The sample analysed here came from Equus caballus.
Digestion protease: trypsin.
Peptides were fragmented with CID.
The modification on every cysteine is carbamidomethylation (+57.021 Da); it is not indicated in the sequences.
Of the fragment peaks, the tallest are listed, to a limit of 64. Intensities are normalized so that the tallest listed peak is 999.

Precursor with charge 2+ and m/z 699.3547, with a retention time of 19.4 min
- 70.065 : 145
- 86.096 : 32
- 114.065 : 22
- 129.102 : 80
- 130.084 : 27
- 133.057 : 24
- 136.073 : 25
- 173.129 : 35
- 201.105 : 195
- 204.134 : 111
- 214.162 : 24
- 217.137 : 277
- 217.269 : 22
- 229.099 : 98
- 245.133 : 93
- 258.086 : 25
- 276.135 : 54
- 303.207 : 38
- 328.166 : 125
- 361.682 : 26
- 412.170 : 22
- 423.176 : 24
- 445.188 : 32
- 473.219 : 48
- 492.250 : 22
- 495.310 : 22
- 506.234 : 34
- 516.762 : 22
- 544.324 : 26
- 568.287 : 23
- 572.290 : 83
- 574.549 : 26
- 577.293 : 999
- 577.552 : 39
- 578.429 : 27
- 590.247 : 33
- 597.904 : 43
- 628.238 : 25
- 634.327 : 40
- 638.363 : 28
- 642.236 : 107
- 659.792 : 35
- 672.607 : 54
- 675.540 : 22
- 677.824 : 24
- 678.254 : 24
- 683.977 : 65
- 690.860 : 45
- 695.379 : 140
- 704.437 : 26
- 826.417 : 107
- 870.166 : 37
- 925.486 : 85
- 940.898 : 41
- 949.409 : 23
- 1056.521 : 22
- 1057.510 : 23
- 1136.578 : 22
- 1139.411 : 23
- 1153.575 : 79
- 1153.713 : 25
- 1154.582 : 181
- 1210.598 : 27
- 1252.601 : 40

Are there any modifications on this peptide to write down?
None.

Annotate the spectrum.
y2+ +GK 204.134
y3+ +V 303.207
y6+ +PHT 638.363
y7+ +G 695.379
y8+ +M 826.417
y9+ +V 925.486
y10+ +M 1056.521
y11+ +P 1153.575
y11++ 577.293
b2+ +ML 245.133
b4+ +PM 473.219
b5+ +V 572.290
y1-H2O+ 129.102
y1-NH3+ 130.084
y11-NH3+ 1136.578
y11-H2O++ 568.287
a2+ 217.137
int(PM-CO) 201.105
int(PM) 229.099
int(PMV) 328.166
int(MGPH) 423.176
int(PHTVG) 492.250
Imm-P 70.065
Imm-L/I 86.096

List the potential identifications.
* MLPMVMGPHTVGK (very strong)